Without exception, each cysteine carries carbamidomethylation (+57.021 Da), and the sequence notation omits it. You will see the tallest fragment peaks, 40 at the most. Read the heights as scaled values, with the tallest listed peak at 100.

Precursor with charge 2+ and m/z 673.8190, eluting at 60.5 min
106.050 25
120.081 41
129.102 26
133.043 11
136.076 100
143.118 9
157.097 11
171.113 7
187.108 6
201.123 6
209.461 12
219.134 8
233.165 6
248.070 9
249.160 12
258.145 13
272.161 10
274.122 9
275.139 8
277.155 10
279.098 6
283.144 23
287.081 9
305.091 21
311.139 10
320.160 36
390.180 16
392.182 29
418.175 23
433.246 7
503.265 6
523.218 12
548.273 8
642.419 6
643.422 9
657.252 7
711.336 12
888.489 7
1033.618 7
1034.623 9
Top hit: GVYLDYICSGLS - 99%
Molecular formula: C60H91N13O20S; Mass error: +0.8 ppm; Intensity explained: 70%; Backbone bonds with an ion: 8 of 11; Taxon: Synechocystis sp.; Measured neutral mass: 1345.623 Da; Specificity: one end was not made by the enzyme; Stretches of unproven order: G1-V2, C8-G10
Ions assigned: {"106.050": "y1+ +S", "219.134": "y2+ +L", "523.218": "y5+ +CSG", "157.097": "b2+ +GV", "320.160": "b3+ +Y", "433.246": "b4+ +L", "548.273": "b5+ +D", "711.336": "b6+ +Y", "201.123": "y2-H2O+", "258.145": "y3-H2O+", "129.102": "a2+", "143.118": "internal GL-CO", "171.113": "internal GL", "248.070": "internal CS", "249.160": "internal YL-CO", "274.122": "internal IC", "277.155": "internal YL", "279.098": "internal DY", "287.081": "internal CSG-H2O", "305.091": "internal CSG", "392.182": "internal YLD", "418.175": "internal ICSG", "133.043": "imm(C(cam))", "136.076": "imm(Y)"}

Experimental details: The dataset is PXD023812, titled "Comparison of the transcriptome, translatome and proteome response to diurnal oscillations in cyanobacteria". The sample comes from Synechocystis sp. PCC 6803 substr. GT-I. Recorded for this sample: strain: PCC 6803 substrain GT-I; material: cells; medium: BG-11; setting: turbidostat photobioreactor, artificial day-night light regime, 7% CO2. The peptides result from digestion with trypsin. Recorded with HCD fragmentation (instrument: Q Exactive HF).